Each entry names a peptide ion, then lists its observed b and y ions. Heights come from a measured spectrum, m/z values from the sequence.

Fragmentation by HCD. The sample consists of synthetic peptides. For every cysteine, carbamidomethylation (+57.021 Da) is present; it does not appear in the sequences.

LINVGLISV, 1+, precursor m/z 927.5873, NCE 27
(205.1183 : 2.0) (y2);
(227.1754 : 5.0) (b2);
(318.2024 : 3.0) (y3);
(341.2183 : 29.0) (b3);
(431.2864 : 2.0) (y4);
(440.2867 : 15.0) (b4);
(488.3079 : 3.0) (y5);
(497.3082 : 62.0) (b5);
(587.3763 : 8.0) (y6);
(610.3923 : 100.0) (b6);
(701.4192 : 7.0) (y7);
(723.4763 : 51.0) (b7);
(810.5084 : 14.0) (b8)

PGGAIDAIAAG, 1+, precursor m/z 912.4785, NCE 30
(155.0815 : 3.0) (b2);
(212.1030 : 14.0) (b3);
(283.1401 : 100.0) (b4);
(396.2242 : 76.0) (b5);
(511.2511 : 87.0) (b6);
(582.2882 : 100.0) (b7);
(695.3723 : 48.0) (b8);
(766.4094 : 33.0) (b9);
(837.4465 : 15.0) (b10)

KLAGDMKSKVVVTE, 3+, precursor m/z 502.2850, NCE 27
(148.0604 : 94.6) (y1);
(242.1863 : 8.1) (b2);
(249.1081 : 100.0) (y2);
(313.2234 : 5.4) (b3);
(348.1765 : 5.4) (y3);
(445.2713 : 5.4) (y8^2);
(480.2708 : 5.4) (b9^2);
(485.2718 : 62.2) (b5);
(510.7915 : 75.7) (y9^2);
(529.8050 : 13.5) (b10^2);
(579.3392 : 35.1) (b11^2);
(616.3123 : 10.8) (b6);
(628.8734 : 100.0) (b12^2);
(632.3343 : 29.7) (y12^2);
(679.3972 : 51.4) (b13^2);
(688.8763 : 29.7) (y13^2);
(761.4404 : 18.9) (y7)

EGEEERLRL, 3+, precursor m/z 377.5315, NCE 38
(132.1019 : 32.8) (y1);
(187.0713 : 39.1) (b2);
(279.1977 : 39.1) (y4^2);
(288.2030 : 100.0) (y2);
(316.1139 : 4.7) (b3);
(343.7190 : 87.5) (y5^2);
(401.2871 : 81.2) (y3);
(408.2403 : 59.4) (y6^2);
(472.7616 : 25.0) (y7^2);
(501.2724 : 45.3) (y8^2)

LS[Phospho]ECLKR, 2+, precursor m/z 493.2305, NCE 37
(175.1190 : 97.0) (y1);
(281.0897 : 1.0) (b2);
(288.6679 : 39.0) (y4^2);
(303.2139 : 43.0) (y2);
(353.1892 : 9.0) (y5^2);
(416.2980 : 64.0) (y3);
(576.3286 : 100.0) (y4);
(705.3712 : 17.0) (y5)